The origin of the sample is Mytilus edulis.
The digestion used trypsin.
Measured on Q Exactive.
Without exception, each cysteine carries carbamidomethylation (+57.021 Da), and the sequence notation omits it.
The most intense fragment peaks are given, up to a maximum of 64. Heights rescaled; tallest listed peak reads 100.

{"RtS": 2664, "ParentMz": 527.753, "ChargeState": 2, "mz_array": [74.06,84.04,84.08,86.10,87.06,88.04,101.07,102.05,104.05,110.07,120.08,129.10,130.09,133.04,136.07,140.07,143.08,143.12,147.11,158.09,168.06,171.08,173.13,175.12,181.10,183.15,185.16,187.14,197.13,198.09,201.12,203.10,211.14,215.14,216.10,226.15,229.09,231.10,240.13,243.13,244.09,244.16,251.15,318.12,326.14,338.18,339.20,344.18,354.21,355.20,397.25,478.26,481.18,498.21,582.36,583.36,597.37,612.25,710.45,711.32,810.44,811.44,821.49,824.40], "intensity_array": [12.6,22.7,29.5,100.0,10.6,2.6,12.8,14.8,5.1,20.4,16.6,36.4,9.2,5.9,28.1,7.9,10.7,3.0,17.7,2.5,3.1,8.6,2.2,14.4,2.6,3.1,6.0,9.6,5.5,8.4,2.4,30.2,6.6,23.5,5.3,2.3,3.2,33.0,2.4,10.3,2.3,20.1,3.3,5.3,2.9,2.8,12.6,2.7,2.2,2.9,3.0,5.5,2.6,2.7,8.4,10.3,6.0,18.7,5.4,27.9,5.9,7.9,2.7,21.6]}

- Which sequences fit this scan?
  TEIVNYCR (99%)

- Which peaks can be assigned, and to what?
  175.12 (y1), 498.21 (y3), 612.25 (y4), 711.32 (y5), 824.40 (y6), 231.10 (b2), 344.18 (b3), 158.09 (y1-NH3), 318.12 (y2-NH3), 481.18 (y3-NH3), 74.06 (a1), 203.10 (a2), 215.14 (internal EI-CO), 243.13 (internal EI), 84.04 (E-H2O immonium), 86.10 (L/I immonium), 87.06 (N immonium), 102.05 (E immonium), 133.04 (C(cam) immonium), 136.07 (Y immonium)

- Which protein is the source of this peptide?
  NADP-dependent oxidoreductase domain-containing protein (MEDL_73, A0A8S3PLS9), residues 180 to 187.